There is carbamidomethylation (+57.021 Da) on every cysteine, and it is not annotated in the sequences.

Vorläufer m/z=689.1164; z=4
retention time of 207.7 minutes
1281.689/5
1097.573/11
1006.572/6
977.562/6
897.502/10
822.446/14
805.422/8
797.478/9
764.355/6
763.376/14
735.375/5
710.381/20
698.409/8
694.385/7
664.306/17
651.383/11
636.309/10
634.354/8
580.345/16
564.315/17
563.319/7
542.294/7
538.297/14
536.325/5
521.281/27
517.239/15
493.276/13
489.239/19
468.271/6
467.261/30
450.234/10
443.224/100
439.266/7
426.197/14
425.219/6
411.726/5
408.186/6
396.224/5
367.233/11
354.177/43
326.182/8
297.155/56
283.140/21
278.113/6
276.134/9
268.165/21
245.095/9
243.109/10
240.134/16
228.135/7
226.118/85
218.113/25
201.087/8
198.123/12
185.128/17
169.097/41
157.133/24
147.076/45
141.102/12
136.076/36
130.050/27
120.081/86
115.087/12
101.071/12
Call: ALPANAILNQFQPAAGGYFVPAVPQAQ (0.90)
Modifications: none; Elemental formula: C128H193N33O35; Precursor mass error: +1.0 ppm; Matched intensity: 80%; Backbone bonds with an ion: 11 of 26; Source protein: Polyadenylate-binding protein 4 (PABPC4, Q13310); Measured neutral mass: 2752.436 Da; Residues the ladder does not order: A1-L2, P3-N5, L8-Q10, F11-Q12, P13-V20, P21-A22, P24-Q25
Fragment assignments: 101.071 (imm. Q), 120.081 (imm. F), 130.050 (y1-NH3), 136.076 (imm. Y), 141.102 (PA-CO internal), 147.076 (y1), 157.133 (a2), 169.097 (PA internal), 185.128 (b2), 198.123 (QP-CO internal), 201.087 (y2-NH3), 218.113 (y2), 226.118 (QP internal), 228.135 (LN internal), 240.134 (PAA internal), 243.109 (NQ internal), 268.165 (VPA internal), 276.134 (QF internal), 278.113 (GGY internal), 283.140 (PAN internal), 297.155 (QPA internal), 354.177 (PANA internal), 367.233 (VPAV internal), 396.224 (LPAN internal), 426.197 (y4-NH3), 439.266 (a5), 443.224 (y4), 450.234 (b5-NH3), 467.261 (b5), 493.276 (PAVPQ internal), 517.239 (PAAGGY internal), 538.297 (b6), 542.294 (y5), 564.315 (PAVPQA internal), 580.345 (PANAIL internal), 634.354 (b7-NH3), 651.383 (b7), 710.381 (y7), 1006.572 (b10), 1281.689 (b12)

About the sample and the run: Organism of origin: Homo sapiens. Fragmented using HCD.